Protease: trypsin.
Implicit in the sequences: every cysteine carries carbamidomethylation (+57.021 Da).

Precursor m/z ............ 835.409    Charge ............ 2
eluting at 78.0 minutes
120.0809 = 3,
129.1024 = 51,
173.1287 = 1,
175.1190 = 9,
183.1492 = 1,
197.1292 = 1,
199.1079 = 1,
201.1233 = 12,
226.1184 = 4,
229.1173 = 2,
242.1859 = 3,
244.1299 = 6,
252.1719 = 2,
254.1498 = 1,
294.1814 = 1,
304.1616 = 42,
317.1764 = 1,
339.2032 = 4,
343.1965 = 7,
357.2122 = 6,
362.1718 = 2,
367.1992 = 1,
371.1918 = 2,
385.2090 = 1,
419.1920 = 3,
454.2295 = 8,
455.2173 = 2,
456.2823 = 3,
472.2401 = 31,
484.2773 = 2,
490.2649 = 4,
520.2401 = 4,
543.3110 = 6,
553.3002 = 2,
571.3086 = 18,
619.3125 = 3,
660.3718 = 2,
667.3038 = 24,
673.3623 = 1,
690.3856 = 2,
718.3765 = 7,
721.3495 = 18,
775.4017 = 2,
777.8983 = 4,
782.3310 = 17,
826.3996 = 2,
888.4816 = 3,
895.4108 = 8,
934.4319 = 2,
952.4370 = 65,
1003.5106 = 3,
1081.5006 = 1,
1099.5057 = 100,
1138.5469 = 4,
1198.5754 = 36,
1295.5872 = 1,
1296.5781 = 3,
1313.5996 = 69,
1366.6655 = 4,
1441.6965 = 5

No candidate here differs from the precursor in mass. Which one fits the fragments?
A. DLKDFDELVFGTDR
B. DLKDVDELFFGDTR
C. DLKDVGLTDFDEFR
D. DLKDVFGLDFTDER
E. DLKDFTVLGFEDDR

Choice D, DLKDVFGLDFTDER.

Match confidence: 0.99
Assignments: {"175.12": "y1", "304.16": "y2", "419.19": "y3", "520.24": "y4", "667.30": "y5", "782.33": "y6", "895.41": "y7", "952.44": "y8", "1099.51": "y9", "1198.58": "y10", "1313.60": "y11", "1441.70": "y12", "721.35": "y12²⁺", "777.90": "y13²⁺", "229.12": "b2", "357.21": "b3", "472.24": "b4", "571.31": "b5", "718.38": "b6", "775.40": "b7", "888.48": "b8", "1003.51": "b9", "934.43": "y8-H2O", "1081.50": "y9-H2O", "1295.59": "y11-H2O", "1296.58": "y11-NH3", "339.20": "b3-H2O", "454.23": "b4-H2O", "455.22": "b4-NH3", "553.30": "b5-H2O", "201.12": "a2", "543.31": "a5", "690.39": "a6", "826.40": "p-H2O²⁺", "242.19": "internal LK", "244.13": "internal KD", "343.20": "internal KDV", "362.17": "internal DVF", "456.28": "internal LKDV", "490.26": "internal KDVF", "120.08": "Imm-F"}